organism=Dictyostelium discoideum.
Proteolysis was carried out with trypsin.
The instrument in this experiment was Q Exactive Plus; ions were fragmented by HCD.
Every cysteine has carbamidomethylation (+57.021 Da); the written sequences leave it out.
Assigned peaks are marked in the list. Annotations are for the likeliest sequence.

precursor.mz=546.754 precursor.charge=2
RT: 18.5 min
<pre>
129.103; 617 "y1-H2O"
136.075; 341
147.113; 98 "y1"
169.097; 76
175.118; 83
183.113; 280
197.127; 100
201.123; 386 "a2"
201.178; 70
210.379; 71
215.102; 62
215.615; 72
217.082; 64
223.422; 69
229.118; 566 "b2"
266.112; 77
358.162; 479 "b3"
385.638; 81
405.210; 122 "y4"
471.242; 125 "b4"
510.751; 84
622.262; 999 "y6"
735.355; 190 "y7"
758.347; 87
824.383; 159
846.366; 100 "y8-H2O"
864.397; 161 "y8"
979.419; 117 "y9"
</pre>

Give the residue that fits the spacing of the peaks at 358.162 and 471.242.
Between the peaks lies a gap of 113.080, matching leucine or isoleucine (L/I), for which the residue mass is 113.084.

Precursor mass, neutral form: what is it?
1091.493 Da [(m/z − 1.00728) × 2].

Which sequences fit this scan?
LDELGCGNSK (99%)